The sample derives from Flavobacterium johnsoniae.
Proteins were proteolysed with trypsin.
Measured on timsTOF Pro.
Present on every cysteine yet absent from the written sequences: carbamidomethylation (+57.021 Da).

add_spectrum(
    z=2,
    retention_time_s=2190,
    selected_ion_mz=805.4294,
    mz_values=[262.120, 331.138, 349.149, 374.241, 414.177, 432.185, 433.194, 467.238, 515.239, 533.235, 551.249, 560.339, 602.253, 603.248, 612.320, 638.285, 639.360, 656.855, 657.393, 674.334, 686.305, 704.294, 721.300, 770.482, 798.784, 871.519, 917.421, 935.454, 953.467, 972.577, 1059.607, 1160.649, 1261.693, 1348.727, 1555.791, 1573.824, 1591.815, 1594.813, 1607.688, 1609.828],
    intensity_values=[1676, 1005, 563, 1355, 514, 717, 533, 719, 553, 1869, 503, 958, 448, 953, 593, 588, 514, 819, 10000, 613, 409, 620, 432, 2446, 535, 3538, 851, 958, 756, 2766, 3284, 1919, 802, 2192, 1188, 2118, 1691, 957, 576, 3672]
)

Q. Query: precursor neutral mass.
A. That works out to 1608.844 Da: (m/z − 1.00728) × 2.

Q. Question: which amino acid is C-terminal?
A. Lysine, written K.

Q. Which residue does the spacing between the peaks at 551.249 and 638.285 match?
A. For a gap of 87.036, the match is serine (S), with residue mass 87.032.

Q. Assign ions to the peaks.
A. 657.393 [y6], 871.519 [y8], 1059.607 [y10], 972.577 [y9], 770.482 [y7], 1348.727 [y13], 1160.649 [y11], 533.235 [b5-H2O], 262.120 [b2], 374.241 [y3], 331.138 [b3-H2O], 560.339 [y5], 935.454 [b9-H2O], 1261.693 [y12], 953.467 [b9], 432.185 [b4-H2O], 638.285 [b6], 349.149 [b3], 551.249 [b5]

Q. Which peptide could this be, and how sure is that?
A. NFSTTSTTLPSVNIK (prob. 0.99)

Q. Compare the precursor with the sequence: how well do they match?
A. Theory gives m/z 805.4252; the error is then +5.2 ppm.

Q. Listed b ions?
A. b2, b3, b5, b6 and b9.

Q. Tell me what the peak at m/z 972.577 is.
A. Peak m/z 972.577 -> y9: the last 9 residues (TTLPSVNIK), charge 1+.